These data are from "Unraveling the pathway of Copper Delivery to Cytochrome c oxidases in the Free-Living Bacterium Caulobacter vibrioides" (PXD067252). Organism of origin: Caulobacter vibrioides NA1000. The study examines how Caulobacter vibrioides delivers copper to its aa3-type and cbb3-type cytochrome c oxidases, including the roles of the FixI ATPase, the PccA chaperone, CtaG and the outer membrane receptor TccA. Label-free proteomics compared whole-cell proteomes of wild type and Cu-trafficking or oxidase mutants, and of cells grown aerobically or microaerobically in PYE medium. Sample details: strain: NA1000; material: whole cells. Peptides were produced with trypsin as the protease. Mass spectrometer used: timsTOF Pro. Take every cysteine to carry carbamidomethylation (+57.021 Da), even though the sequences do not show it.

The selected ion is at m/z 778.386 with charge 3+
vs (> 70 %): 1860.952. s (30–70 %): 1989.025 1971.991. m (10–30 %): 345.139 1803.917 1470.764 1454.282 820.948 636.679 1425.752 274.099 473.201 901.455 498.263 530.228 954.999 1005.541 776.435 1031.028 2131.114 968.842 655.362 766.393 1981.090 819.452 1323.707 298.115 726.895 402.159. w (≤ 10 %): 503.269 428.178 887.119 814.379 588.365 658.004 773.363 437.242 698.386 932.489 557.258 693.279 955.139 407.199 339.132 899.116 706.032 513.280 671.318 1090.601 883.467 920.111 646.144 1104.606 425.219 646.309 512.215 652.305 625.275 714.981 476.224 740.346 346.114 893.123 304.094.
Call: SDAAQGYAVFGYVVEGMDVVKK (prob. 0.90)
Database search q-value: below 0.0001; Observed mass: 2332.136 Da
Identified fragments: y5 = 588.365, y7 +GM = 776.435, y12 = 1323.707, y13 +F = 1470.764, y15(2+) +AV = 820.948, y16 +Y = 1803.917, y17 +G = 1860.952, y18 +Q = 1989.025, y20 +AA = 2131.114, b3 +SDA = 274.099, b4 +A = 345.139, b5 +Q = 473.201, b6 +G = 530.228, b7 +Y = 693.279, y13-H2O(2+) = 726.895, y18-NH3 = 1971.991, b6-H2O = 512.215, GMD internal = 304.094